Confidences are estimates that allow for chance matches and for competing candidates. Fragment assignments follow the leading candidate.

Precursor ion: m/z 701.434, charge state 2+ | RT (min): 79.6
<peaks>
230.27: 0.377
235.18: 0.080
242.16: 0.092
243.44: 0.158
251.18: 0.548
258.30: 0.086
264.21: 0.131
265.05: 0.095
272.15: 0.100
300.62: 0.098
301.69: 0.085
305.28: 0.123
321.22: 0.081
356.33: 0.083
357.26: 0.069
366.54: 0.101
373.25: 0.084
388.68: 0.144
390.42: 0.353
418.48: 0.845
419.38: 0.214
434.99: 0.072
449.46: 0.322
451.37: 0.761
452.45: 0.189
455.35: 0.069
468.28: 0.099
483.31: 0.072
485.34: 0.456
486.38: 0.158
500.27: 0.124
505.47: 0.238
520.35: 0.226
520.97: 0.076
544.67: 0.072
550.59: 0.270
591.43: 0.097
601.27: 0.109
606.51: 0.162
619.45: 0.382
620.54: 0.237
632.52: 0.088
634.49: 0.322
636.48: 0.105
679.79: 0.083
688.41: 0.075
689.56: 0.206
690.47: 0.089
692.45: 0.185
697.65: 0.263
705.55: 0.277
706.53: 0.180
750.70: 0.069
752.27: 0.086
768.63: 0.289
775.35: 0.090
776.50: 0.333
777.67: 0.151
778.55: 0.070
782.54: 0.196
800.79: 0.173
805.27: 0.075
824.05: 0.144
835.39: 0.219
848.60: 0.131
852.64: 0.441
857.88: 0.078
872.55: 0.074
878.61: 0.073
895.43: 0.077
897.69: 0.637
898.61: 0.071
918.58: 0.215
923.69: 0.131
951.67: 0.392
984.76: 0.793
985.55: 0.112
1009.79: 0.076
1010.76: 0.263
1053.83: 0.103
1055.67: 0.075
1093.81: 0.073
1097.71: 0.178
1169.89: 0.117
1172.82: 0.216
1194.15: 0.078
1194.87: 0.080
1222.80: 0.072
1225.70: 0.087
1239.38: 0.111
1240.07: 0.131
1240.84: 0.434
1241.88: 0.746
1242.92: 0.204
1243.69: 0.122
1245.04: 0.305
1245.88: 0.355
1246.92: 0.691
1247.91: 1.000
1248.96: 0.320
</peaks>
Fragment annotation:
- b1, 418.48
- y6, 984.76
- y1, 451.37
- y5, 897.69
- b5, 852.64
- b6, 951.67
- a1, 390.42
- b3, 634.49
- y5^2, 449.46
- y4, 768.63
- b4, 705.55
- y2, 550.59
- y3, 697.65
- b2, 505.47
- b1+i, 419.38
- y1+i, 452.45
- precursor-18^2, 692.45
- a3, 606.51
- a6, 923.69
- y5+i, 898.61
- y4-18, 750.70
Plausible peptides:
1) [TMTpro]-ISEAFVK[TMTpro] (prob. 0.99)
Modified residues: a TMTpro tag on the N-terminus and a TMTpro tag on K7; Calculated mass: 1400.8524 Da; Matched intensity: 34%; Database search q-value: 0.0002; Protein match: E3 ubiquitin-protein ligase DTX3L (DTX3L, Q8TDB6); Taxon: Homo sapiens; Order not shown by the fragments: none

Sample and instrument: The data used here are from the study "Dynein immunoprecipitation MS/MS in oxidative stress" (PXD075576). The biological material was derived from Homo sapiens. Cleavage enzyme: trypsin. Instrument used: Orbitrap Eclipse. Fragmentation used: HCD. Fragment masses are of low resolution, good to about 0.5 m/z.